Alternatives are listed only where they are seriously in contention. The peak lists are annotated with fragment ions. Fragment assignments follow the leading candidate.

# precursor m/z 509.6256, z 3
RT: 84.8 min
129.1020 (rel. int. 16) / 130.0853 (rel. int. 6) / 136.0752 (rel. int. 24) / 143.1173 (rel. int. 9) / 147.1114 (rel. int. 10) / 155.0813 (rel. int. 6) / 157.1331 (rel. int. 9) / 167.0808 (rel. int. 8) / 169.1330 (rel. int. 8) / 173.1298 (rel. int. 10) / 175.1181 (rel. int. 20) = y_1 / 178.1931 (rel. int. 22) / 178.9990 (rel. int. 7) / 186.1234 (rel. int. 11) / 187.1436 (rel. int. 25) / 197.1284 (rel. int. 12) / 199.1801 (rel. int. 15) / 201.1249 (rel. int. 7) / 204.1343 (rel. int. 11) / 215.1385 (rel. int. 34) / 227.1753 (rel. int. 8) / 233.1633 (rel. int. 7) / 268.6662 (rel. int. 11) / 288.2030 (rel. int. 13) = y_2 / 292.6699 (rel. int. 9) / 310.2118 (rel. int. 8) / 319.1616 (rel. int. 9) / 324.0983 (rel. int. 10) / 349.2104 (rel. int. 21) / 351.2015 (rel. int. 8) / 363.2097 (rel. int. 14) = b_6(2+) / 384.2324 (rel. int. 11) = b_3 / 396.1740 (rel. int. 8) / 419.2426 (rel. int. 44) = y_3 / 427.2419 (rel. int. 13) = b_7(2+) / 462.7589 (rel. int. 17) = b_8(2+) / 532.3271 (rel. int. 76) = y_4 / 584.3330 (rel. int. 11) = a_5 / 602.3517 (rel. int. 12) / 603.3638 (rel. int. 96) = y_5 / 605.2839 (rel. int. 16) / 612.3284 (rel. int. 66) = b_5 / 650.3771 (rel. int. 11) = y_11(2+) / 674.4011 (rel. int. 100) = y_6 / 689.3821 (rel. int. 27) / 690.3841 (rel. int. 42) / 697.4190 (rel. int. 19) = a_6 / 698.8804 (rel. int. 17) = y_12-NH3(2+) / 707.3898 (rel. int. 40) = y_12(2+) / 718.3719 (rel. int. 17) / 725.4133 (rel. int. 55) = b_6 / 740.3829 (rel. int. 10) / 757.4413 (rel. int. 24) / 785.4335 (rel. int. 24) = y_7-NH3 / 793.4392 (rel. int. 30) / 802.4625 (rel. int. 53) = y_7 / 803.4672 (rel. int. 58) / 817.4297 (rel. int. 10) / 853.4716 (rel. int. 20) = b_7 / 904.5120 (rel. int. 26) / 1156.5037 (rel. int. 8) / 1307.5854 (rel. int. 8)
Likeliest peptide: INRPMLQAALMLR
P(correct): 0.99
Also possible: none close
PTMs: none | Chemical formula: C66H119N21O16S2 | Precursor mass error: -2.3 ppm | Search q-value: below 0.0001 | Protein's organism: Homo sapiens

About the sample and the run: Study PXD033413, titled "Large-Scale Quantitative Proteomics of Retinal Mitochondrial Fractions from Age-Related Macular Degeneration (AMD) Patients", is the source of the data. The sample was prepared from Homo sapiens. Conditions of this sample: material: retinal pigment epithelium, organelle-enriched fraction; clinical group: no AMD (Minnesota Grading System stage 1). Enzyme: trypsin. Mass spectrometer used: Orbitrap Fusion Lumos.